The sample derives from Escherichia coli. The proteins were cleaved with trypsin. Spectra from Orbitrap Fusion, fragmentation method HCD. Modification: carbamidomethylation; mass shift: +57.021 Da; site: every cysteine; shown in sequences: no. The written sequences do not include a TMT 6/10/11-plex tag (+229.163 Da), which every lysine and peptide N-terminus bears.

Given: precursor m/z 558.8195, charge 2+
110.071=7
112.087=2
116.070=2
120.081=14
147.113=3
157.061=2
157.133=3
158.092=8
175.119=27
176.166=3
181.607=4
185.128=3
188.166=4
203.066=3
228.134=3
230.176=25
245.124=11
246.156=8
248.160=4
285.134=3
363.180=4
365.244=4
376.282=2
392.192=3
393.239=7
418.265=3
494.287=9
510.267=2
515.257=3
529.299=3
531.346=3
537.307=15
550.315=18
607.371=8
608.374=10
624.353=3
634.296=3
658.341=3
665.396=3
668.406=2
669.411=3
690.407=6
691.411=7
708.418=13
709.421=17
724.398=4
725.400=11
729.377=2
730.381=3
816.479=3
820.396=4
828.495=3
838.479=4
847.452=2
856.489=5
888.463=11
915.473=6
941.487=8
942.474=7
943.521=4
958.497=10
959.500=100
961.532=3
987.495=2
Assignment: YTITFSR
Conf.: probable
Modifications: only the fixed ones
Theoretical neutral mass: 1115.6178 Da
Matched intensity: 28%
Bonds covered: 5 of 6
From protein: Glucans biosynthesis protein G (mdoG, P67556)
Protein positions: 383-389
Protein's organism: Escherichia coli
Neutral mass: 1115.624 Da
Residues the ladder does not order: F5-S6
Ion assignments:
m/z 112.087: imm(R-17)
m/z 120.081: imm(F)
m/z 158.092: y1-17
m/z 175.119: y1
m/z 245.124: y2-17
m/z 365.244: a1
m/z 392.192: y3-17
m/z 393.239: b1
m/z 494.287: b2
m/z 510.267: y4
m/z 550.315: precursor-17^2
m/z 607.371: b3
m/z 690.407: b4-18
m/z 708.418: b4
m/z 724.398: y6